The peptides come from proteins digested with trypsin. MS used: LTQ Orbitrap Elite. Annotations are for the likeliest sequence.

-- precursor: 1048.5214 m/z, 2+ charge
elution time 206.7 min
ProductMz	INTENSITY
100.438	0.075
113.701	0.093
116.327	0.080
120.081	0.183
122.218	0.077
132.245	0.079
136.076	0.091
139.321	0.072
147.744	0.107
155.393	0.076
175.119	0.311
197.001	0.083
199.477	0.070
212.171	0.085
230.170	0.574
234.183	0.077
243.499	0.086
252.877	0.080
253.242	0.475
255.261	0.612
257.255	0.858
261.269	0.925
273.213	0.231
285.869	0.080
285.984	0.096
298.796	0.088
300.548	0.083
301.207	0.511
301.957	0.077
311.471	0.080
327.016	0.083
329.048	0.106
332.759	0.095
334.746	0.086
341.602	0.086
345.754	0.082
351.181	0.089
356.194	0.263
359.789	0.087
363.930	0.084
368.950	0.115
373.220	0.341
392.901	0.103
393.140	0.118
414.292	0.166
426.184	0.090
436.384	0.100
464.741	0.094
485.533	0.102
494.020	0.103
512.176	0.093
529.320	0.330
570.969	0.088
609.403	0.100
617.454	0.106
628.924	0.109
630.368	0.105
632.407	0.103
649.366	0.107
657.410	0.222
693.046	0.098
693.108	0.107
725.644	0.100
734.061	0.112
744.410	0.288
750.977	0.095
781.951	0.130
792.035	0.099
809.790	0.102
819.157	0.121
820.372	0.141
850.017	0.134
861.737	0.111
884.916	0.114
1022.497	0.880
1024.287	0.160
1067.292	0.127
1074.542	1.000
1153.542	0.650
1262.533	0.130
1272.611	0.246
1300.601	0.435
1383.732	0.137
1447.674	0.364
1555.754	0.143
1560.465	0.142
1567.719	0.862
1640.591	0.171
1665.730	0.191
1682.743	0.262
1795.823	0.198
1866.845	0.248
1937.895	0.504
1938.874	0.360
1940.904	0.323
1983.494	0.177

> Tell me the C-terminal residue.
Arginine (R).

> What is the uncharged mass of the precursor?
2095.028 Da [(m/z − 1.00728) × 2].

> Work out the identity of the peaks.
Imm-F: 120.081
Imm-Y: 136.076
y1: 175.119
cleaved tag: 230.170
a1: 273.213
b1: 301.207
y3-NH3: 356.194
y3: 373.220
int NYD: 393.140
b2: 414.292
int MFF: 426.184
b3: 529.320
b4: 630.368
y5: 649.366
b5: 744.410
b7: 1022.497
y8: 1074.542
b8: 1153.542
a9: 1272.611
b9: 1300.601
b10: 1447.674
y12: 1567.719
y13-NH3: 1665.730
y13: 1682.743
y14: 1795.823

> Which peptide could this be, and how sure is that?
(tmt)-ALDTNYDMFFYLPTR, probability 99%

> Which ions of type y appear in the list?
y1, y3, y5, y8, y12, y13 and y14.

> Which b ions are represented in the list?
b1, b2, b3, b4, b5, b7, b8, b9 and b10.